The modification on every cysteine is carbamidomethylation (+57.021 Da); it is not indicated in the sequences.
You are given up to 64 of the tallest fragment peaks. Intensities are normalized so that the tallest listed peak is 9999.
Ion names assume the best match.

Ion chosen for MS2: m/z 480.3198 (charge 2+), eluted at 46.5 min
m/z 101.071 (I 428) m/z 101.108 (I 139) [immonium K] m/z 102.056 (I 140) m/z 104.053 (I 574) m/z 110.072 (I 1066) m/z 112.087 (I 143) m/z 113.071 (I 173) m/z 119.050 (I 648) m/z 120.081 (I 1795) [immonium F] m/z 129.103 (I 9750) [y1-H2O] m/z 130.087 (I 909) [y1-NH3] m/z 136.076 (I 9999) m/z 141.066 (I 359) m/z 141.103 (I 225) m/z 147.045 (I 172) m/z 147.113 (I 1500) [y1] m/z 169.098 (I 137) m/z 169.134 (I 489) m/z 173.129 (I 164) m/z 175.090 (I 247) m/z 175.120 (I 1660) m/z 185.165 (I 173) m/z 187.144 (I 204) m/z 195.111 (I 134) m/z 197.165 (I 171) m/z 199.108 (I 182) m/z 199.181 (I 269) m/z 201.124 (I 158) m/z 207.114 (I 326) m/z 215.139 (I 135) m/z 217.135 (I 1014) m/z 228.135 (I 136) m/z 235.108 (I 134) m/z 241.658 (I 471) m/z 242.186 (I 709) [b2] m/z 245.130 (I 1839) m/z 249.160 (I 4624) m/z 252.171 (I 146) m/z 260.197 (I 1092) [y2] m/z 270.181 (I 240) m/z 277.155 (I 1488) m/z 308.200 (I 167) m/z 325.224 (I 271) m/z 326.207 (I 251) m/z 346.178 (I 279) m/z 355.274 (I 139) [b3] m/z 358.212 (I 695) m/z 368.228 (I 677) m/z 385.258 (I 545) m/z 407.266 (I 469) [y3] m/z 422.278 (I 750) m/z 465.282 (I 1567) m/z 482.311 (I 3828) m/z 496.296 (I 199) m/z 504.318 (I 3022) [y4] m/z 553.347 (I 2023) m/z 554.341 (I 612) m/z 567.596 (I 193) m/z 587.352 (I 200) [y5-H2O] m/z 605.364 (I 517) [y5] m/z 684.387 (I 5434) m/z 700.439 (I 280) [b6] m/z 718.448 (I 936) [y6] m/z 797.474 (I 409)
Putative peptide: LKLTPFLK
Posterior probability: 99%
Molecular formula: C48H82N10O10
Explained intensity: 32%
From protein: Alpha/beta fold hydrolase (FUT82_12860, A0A0B7GWZ7)
Residues: 132-139
Residues whose order the peaks leave open: L1-K2

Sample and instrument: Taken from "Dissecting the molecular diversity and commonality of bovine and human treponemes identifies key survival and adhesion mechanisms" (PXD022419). Recorded for this sample: material: cell pellet. Peptides were generated by digestion with trypsin. Analysis was carried out on Q Exactive.